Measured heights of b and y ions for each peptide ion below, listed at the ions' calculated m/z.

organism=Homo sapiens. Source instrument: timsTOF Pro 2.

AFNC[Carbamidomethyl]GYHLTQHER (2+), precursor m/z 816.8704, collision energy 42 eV
441.220(1.000) [y3+]
493.186(0.503) [b4+]
550.208(0.062) [b5+]
569.279(0.503) [y4+]
670.327(0.152) [y5+]
783.411(0.441) [y6+]
920.470(0.586) [y7+]
1064.462(0.924) [b9+]
1083.533(0.352) [y8+]

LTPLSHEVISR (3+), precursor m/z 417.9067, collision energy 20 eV
262.151(0.249) [y2+]
370.706(0.260) [y6++]
375.235(0.415) [y3+]
414.222(0.200) [y7++]
470.764(0.264) [y8++]
474.303(0.215) [y4+]
519.291(1.000) [y9++]
569.814(0.394) [y10++]
603.346(0.219) [y5+]
649.367(0.205) [b6+]
740.405(0.200) [y6+]
827.437(0.335) [y7+]
940.521(0.200) [y8+]

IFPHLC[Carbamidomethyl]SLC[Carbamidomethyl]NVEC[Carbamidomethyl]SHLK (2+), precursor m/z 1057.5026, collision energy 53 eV
261.160(0.514) [b2+]
484.288(0.361) [y4+]
495.271(1.000) [b4+]
608.355(0.599) [b5+]
644.318(0.329) [y5+]
768.386(0.185) [b6+]
773.361(0.434) [y6+]
855.418(0.265) [b7+]
986.472(0.173) [y8+]
1146.503(0.245) [y9+]
1259.587(0.273) [y10+]

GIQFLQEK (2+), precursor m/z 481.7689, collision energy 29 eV
404.214(0.537) [y3+]
517.298(0.651) [y4+]
559.324(0.638) [b5+]
664.366(1.000) [y5+]
687.382(0.456) [b6+]
792.425(0.792) [y6+]

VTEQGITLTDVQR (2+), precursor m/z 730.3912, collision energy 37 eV
402.246(0.302) [y3+]
458.225(0.805) [b4+]
515.246(0.357) [b5+]
517.273(0.570) [y4+]
618.321(0.385) [y5+]
729.378(0.436) [b7+]
731.405(0.827) [y6+]
832.452(0.961) [y7+]
842.462(1.000) [b8+]
945.536(0.531) [y8+]
1002.558(0.598) [y9+]
1130.616(0.224) [y10+]
1259.659(0.262) [y11+]
1360.707(0.151) [y12+]

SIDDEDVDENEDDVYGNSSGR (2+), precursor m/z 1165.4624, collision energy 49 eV
431.177(0.397) [b4+]
577.269(0.346) [y6+]
675.247(1.000) [b6+]
740.332(0.673) [y7+]
839.401(0.205) [y8+]
889.342(0.763) [b8+]
954.428(0.532) [y9+]
1018.385(0.795) [b9+]
1132.428(0.455) [b10+]
1261.470(0.622) [b11+]
1312.540(0.135) [y12+]
1441.583(0.058) [y13+]
1491.524(0.282) [b13+]

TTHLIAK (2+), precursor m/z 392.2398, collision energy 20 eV
331.234(0.415) [y3+]
340.162(0.731) [b3+]
444.318(0.684) [y4+]
453.246(1.000) [b4+]
566.330(0.415) [b5+]
581.377(0.854) [y5+]
637.367(0.836) [b6+]
682.425(0.725) [y6+]

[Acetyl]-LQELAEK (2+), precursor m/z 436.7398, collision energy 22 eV
284.160(0.209) [b2+]
347.193(0.177) [y3+]
413.203(0.263) [b3+]
460.277(0.157) [y4+]
526.287(0.047) [b4+]
589.319(1.000) [y5+]
597.324(0.041) [b5+]
726.367(0.016) [b6+]

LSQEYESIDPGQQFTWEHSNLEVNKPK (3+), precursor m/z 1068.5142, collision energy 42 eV
329.182(0.803) [b3+]
458.225(0.343) [b4+]
486.303(0.635) [y4+]
583.320(1.000) [y10++]
621.288(0.693) [b5+]
750.330(0.686) [b6+]
837.362(0.621) [b7+]
928.968(0.643) [y15++]
950.447(0.482) [b8+]
992.997(0.671) [y16++]
1065.474(0.569) [b9+]
1070.035(0.795) [y18++]
1127.548(0.671) [y19++]
1184.090(0.518) [y20++]
1227.606(0.737) [y21++]
1292.127(0.891) [y22++]
1373.659(0.628) [y23++]
1480.754(0.401) [y12+]
1545.726(0.474) [y26++]

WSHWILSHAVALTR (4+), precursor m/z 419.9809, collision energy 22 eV
276.167(0.648) [y2+]
384.230(0.985) [y7++]
411.178(0.592) [b3+]
427.746(0.898) [y8++]
460.288(0.750) [y4+]
484.288(0.673) [y9++]
540.830(0.281) [y10++]
559.356(1.000) [y5+]
597.257(1.000) [b4+]
630.393(0.587) [y6+]
633.870(0.679) [y11++]
767.452(0.469) [y7+]
854.484(0.551) [y8+]
967.568(0.352) [y9+]

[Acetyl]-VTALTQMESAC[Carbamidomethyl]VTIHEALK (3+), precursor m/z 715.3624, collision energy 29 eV
243.134(0.885) [b2+]
314.171(0.368) [b3+]
427.255(0.477) [b4+]
859.416(0.975) [y15++]
907.427(0.238) [b16++]
915.958(0.197) [y16++]
916.444(0.570) [b8+]
942.945(0.203) [b17++]
951.477(1.000) [y17++]
999.487(0.208) [b18++]

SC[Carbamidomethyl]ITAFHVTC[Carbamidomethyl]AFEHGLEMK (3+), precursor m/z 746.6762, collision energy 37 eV
462.202(0.586) [b4+]
661.797(0.592) [y11++]
680.307(0.732) [b6+]
714.360(0.720) [y6+]
779.861(0.828) [y13++]
817.366(0.248) [b7+]
843.403(0.669) [y7+]
888.913(0.720) [y15++]
939.437(0.637) [y16++]
995.979(1.000) [y17++]
1046.458(0.580) [b18++]
1221.539(0.255) [y10+]